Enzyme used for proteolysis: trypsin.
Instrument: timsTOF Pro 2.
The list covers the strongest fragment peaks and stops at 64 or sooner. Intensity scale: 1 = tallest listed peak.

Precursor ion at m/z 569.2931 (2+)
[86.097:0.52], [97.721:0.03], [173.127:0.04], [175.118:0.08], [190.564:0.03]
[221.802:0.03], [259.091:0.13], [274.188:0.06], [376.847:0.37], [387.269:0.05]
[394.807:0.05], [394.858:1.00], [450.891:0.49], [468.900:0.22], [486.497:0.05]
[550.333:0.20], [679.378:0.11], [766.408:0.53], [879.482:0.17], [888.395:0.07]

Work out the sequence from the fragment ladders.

Precursor record: m/z 569.2931 | charge 2+ | neutral mass 1136.572 Da.

Reading the y ions from the C-terminus, with water plus a proton (19.018) as the start:
y1 175.118: +156.100 = R
y2 274.188: +99.070 = V
y3 387.269: +113.081 = L/I
y4 550.333: +163.064 = Y
y5 679.378: +129.045 = E
y6 766.408: +87.030 = S
y7 879.482: +113.074 = L/I
Intact peptide (MH+) less the final y ion: 258.10 = a gap consistent with E + E

Putting the steps together: <gap 258.10>LSEYLVR. This is not a full sequence. Mass does not tell L from I, so L stands for either.

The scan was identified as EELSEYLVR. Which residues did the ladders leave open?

Gap 258.10 -> EE (258.085)
Total: 1136.571 Da calculated, 1136.572 Da from the precursor.

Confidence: almost certain, 99%
Annotation:
  86.097 imm L/I
  175.118 y1
  259.091 b2
  274.188 y2
  387.269 y3
  550.333 y4
  679.378 y5
  766.408 y6
  879.482 y7